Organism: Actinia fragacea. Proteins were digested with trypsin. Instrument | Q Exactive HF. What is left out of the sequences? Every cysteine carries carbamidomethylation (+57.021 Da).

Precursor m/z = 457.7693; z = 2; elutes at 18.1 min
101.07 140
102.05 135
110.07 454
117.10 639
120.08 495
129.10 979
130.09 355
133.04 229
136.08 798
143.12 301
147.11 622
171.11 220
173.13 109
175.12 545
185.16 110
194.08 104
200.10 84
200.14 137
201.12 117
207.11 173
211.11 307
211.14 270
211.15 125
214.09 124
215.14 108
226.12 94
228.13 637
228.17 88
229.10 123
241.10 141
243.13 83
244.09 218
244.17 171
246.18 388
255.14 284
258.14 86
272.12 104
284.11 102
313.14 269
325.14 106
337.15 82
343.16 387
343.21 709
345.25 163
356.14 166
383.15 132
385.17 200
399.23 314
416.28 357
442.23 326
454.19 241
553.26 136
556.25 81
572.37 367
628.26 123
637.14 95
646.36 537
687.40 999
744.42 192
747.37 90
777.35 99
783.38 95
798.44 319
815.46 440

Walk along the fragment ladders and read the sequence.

Charge 2+ and m/z 457.7693 put the neutral mass of the precursor at 913.524 Da.

y series, read from the C-terminus, starting from water plus a proton (19.018):
y1 147.11: +128.09 = K
y2 246.18: +99.07 = V
y3 345.25: +99.07 = V
y4 416.28: +71.03 = A
y 572.37: +156.09 = a gap that could be R, or G + V
y 687.40: +115.03 = D
y 815.46: +128.06 = Q
Difference between MH+ and the last y ion: 99.07 = V

The b series is read from the N-terminus and starts from a proton (1.007):
b2 228.13: +227.12 = a gap that could be A + R, or L/I + N, or Q + V
b3 343.16: +115.03 = D

These singly charged ions give only part of the sequence: VQD[156.09 Da]AVVK.

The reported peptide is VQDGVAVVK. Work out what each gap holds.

156.09 Da is GV, whose residues add up to 156.090.
Total: 913.523 Da calculated, 913.524 Da from the precursor.

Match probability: 99%
Fragment matches:
ion	m/z
imm Q	101.07
y1-H2O+	129.10
y1-NH3+	130.09
y1+	147.11
a2+	200.14
b2-NH3+	211.11
b2+	228.13
y2-H2O+	228.17
y2+	246.18
int(DGV)	272.12
b3+	343.16
y3+	345.25
b4-NH3+	383.15
y8-H2O++	399.23
y4+	416.28
b6-NH3+	553.26
y6+	572.37
y7+	687.40
y8-NH3+	798.44
y8+	815.46